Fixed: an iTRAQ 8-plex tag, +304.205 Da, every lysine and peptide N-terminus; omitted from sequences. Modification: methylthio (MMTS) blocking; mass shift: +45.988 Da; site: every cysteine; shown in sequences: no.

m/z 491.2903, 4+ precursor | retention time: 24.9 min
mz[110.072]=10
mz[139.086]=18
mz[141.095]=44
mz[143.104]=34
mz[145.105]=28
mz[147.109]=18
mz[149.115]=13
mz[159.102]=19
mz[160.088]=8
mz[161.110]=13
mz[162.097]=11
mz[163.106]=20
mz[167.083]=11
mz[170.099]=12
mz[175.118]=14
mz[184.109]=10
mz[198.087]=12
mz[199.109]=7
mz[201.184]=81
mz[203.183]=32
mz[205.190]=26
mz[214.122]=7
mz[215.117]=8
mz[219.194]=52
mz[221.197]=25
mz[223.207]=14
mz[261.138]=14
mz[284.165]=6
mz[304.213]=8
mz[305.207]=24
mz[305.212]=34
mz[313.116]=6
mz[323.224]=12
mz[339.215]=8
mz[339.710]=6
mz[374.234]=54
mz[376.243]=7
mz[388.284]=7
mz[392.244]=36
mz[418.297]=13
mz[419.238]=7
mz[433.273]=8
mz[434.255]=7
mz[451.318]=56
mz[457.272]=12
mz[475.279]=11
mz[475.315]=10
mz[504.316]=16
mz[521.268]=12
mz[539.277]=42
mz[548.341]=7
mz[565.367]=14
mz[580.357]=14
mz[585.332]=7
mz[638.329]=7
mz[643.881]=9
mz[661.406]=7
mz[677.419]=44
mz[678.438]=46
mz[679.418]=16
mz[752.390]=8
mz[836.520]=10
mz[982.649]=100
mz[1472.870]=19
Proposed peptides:
- SM(+15.99)VNTKPEK [99%]
Modifications: oxidation on M2
Error: -3.2 ppm
Matched intensity: 21%
Backbone bonds with an ion: 6 of 8
From protein: Hsp90 co-chaperone Cdc37 (CDC37, Q16543)
Residues: 127-135
Order not shown by the fragments: V3-N4, T5-K6
Fragment assignments: 305.21 intact tag; 339.22 y3++; 392.24 b1+; 451.32 y1+; 475.28 b2-CH4SO+; 521.27 b2-H2O+; 539.28 b2+; 580.36 y2+; 677.42 y3+; 752.39 b4+

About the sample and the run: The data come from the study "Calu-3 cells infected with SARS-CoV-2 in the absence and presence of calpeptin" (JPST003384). The sample comes from Homo sapiens. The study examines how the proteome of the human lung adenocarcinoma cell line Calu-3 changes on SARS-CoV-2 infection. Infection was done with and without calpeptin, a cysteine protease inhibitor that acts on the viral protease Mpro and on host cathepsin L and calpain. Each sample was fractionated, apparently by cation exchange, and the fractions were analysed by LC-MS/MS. Recorded for this sample: strain: Calu-3; material: cells. Proteolysis: trypsin. The peptides were measured on TripleTOF 5600.